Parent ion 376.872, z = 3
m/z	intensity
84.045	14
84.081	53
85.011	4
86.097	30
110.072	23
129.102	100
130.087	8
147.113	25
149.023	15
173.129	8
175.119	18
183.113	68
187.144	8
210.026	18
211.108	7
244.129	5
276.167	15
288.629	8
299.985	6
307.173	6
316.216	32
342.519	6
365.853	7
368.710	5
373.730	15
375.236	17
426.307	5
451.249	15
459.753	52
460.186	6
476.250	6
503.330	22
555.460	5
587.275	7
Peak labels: 175.119 -> y1 +R; 276.167 -> y2 +T; 375.236 -> y3 +V; 503.330 -> y4 +K; 316.216 -> y5^2 +K; 373.730 -> y6^2 +D; 459.753 -> y8^2 +GD; 211.108 -> b2 +[Gln->pyro-Glu]-QV; 84.045 -> a1; 183.113 -> a2; 244.129 -> internal-DK; 84.081 -> imm. K-NH3
Call: [Gln->pyro-Glu]-QVGDDKKVTR [secure, 99%]
Formula: C47H81N15O17
Matched intensity: 50%
Cleavages seen: 7 of 9
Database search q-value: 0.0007
From protein: Translocon-associated protein subunit gamma (CK01296, Q9VL69)
Observed mass: 1127.594 Da

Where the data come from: Derived from Drosophila melanogaster. The peptides come from proteins digested with trypsin. Run on Q Exactive.